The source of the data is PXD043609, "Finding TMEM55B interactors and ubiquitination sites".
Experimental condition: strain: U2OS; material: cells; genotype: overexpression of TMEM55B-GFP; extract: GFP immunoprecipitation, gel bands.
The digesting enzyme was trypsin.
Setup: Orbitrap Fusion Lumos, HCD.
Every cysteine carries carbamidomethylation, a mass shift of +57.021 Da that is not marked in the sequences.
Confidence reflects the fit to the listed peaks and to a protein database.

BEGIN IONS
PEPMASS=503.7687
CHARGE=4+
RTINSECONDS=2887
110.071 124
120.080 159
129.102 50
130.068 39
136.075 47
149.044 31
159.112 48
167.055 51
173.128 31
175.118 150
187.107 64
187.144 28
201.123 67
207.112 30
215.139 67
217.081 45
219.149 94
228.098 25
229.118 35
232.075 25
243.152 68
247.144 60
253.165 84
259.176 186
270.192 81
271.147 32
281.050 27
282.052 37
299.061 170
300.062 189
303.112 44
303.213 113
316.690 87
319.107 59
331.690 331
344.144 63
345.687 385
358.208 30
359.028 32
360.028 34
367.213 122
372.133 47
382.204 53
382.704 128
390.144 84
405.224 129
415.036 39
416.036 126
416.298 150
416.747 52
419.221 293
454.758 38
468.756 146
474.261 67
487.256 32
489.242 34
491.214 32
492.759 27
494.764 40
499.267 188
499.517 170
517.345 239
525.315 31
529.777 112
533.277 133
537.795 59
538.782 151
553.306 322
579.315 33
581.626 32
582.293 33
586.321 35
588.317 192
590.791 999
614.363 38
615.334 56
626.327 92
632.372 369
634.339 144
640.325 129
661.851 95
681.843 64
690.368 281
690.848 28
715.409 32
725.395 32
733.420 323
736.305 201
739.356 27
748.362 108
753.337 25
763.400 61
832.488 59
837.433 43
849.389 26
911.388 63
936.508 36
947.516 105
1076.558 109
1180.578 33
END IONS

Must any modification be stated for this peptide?
No modification to report.

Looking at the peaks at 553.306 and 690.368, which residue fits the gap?
Subtraction gives 137.062, which matches the residue mass of histidine (H) (137.059).

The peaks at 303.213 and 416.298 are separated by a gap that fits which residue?
The two peaks differ by 113.085; this matches leucine or isoleucine (L/I), residue mass 113.084.

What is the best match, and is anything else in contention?
LRPGEHFVEDVTDTLKR - 0.99

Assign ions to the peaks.
imm. H 110.071, imm. F 120.080, int(VT-CO) 173.128, y1 175.118, int(TL-CO) 187.144, int(VT) 201.123, int(TL) 215.139, int(TD) 217.081, int(FV-CO) 219.149, int(VE) 229.118, int(FV) 247.144, b2-NH3 253.165, y4^2 259.176, b2 270.192, y2 303.213, y5^2 316.690, int(VED) 344.144, b6^2 345.687, y6-H2O^2 358.208, y6^2 367.213, y3 416.298, y7^2 416.747, b7^2 419.221, b8^2 468.756, y8^2 474.261, y12^3 487.256, int(FVED) 491.214, precursor-H2O^4 499.267, precursor-NH3^4 499.517, y4 517.345, a5 525.315, y9-H2O^2 529.777, b9^2 533.277, y9^2 538.782, b5 553.306, y10-H2O^2 579.315, y15^3 581.626, y10^2 588.317, b10^2 590.791, y5-H2O 614.363, y5 632.372, b11^2 640.325, y11^2 661.851, b12-H2O^2 681.843, b6 690.368, b12^2 690.848, y6-H2O 715.409, y6 733.420, b13-H2O^2 739.356, b13^2 748.362, y7 832.488, b7 837.433, b8 936.508, y8 947.516, y9 1076.558, b10 1180.578